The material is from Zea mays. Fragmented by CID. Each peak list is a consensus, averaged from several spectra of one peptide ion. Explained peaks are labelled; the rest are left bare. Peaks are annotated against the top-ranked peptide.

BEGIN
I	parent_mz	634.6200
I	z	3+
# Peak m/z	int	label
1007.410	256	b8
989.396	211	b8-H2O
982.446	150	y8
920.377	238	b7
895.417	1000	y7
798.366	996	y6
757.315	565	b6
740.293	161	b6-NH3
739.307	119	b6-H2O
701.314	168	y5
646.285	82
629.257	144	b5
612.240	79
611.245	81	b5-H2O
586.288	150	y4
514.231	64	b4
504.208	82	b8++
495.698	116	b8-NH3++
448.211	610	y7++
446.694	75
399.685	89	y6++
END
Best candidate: QTHFDQYSPPDFYTR (high, 99%)
Modified residues: none
Chemical formula: C87H116N22O27
Bond coverage: 8 of 14